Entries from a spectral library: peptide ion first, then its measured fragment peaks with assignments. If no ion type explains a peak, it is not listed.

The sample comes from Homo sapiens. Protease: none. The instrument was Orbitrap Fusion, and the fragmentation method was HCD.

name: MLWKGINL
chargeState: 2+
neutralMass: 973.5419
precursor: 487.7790
mz: [84.080, 86.096, 87.055, 104.053, 132.102, 143.118, 159.092, 171.113, 217.137, 228.134, 229.118, 245.132, 246.145, 285.156, 299.209, 300.171, 315.182, 372.204, 422.232, 431.212, 479.267, 485.288, 544.348, 616.329, 713.403, 729.415, 730.427, 843.512]
intensity: [411, 952, 60, 491, 173, 82, 295, 47, 905, 34, 64, 391, 130, 29, 38, 34, 117, 46, 66, 36, 84, 74, 165, 32, 65, 140, 999, 186]
ann: ["Imm-K-NH3", "Imm-L/I", "Imm-N", "Imm-M", "y1", "GI-CO internal", "Imm-W", "GI internal", "a2", "y2-H2O", "y2-NH3", "b2", "y2", "GIN internal", "KGI internal", "LW internal", "WK internal", "WKG internal", "b7^2", "b3", "prec-NH3^2", "LWKG internal", "y5", "b5", "y6-NH3", "b6", "y6", "y7"]
Confidence: 0.99

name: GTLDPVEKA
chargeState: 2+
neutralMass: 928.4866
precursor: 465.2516
mz: [84.044, 84.081, 86.096, 90.055, 102.055, 131.081, 141.066, 159.076, 169.134, 185.092, 187.144, 197.129, 201.124, 213.087, 215.139, 218.150, 229.118, 240.134, 254.150, 258.145, 272.161, 312.156, 326.171, 329.182, 347.193, 369.177, 386.216, 387.188, 420.727, 436.740, 441.198, 446.261, 454.267, 456.245, 525.303, 543.314, 583.308, 658.341, 712.351, 771.425]
intensity: [30, 170, 868, 30, 25, 355, 83, 376, 226, 30, 111, 161, 124, 56, 29, 302, 142, 305, 338, 75, 205, 81, 175, 126, 163, 79, 211, 261, 53, 31, 71, 59, 87, 406, 29, 999, 43, 566, 118, 449]
ann: ["Imm-E-H2O", "Imm-K-NH3", "Imm-L/I", "y1", "Imm-E", "a2", "b2-H2O", "b2", "PV-CO internal", "DP-CO internal", "TL-CO internal", "PV internal", "y2-NH3", "DP internal", "TL internal", "y2", "LD internal", "EK-H2O internal", "b3-H2O", "EK internal", "b3", "DPV internal", "LDP internal", "y3-H2O", "y3", "b4-H2O", "y7^2", "b4", "b8^2", "y8^2", "DPVE internal", "y4", "PVEK internal", "prec-H2O^2", "y5-H2O", "y5", "b6", "y6", "b7", "y7"]
Confidence: 0.99

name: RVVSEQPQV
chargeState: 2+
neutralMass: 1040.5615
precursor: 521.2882
mz: [84.044, 101.071, 102.055, 112.087, 118.086, 198.123, 226.119, 228.134, 228.182, 229.118, 239.150, 256.177, 326.171, 343.197, 355.245, 398.719, 424.267, 442.277, 462.748, 471.256, 512.284, 512.778, 543.325, 571.320, 671.383, 682.351, 699.378, 924.488]
intensity: [67, 36, 24, 35, 35, 31, 268, 33, 57, 34, 26, 86, 103, 363, 86, 33, 29, 56, 165, 22, 46, 43, 100, 295, 189, 31, 999, 62]
ann: ["Imm-E-H2O", "Imm-Q", "Imm-E", "Imm-R-NH3", "y1", "QP-CO internal", "QP internal", "y2-H2O", "a2", "y2-NH3", "b2-NH3", "b2", "y3-NH3", "y3", "b3", "b7^2", "b4-H2O", "b4", "b8^2", "y4", "prec-H2O^2", "prec-NH3^2", "a5", "b5", "a6", "b6-NH3", "b6", "b8"]
Confidence: 0.99